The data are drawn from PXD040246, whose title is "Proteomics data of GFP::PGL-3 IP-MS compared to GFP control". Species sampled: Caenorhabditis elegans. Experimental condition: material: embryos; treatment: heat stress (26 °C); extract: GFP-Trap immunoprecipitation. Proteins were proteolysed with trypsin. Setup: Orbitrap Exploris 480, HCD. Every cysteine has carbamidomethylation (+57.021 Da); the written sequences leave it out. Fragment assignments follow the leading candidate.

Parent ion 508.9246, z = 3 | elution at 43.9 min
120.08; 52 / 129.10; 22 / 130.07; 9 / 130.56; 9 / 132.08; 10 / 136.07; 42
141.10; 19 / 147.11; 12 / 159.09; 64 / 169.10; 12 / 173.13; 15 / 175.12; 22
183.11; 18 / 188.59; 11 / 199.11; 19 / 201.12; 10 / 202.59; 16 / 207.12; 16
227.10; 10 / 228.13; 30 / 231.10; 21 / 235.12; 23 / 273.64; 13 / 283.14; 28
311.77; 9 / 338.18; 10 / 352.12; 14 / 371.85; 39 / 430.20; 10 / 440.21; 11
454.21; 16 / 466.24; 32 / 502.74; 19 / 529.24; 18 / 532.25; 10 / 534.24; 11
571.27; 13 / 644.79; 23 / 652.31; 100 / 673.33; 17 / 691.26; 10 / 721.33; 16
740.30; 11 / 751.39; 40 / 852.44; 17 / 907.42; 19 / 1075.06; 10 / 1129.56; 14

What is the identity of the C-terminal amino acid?
Arginine, written R.

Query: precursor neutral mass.
The value is 1523.752 Da, the product of (m/z − 1.00728) and 3.

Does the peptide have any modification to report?
The answer is no.

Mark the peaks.
- 136.07: imm. Y
- 159.09: imm. W
- 175.12: y1
- 228.13: b2
- 283.14: internal NPA
- 338.18: y2
- 466.24: y3
- 652.31: y4
- 673.33: b6
- 751.39: y5
- 852.44: y6
- 1129.56: y8

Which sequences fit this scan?
1. LNPANYTVWQYR | confident, 99%

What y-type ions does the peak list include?
y1, y2, y3, y4, y5, y6 and y8.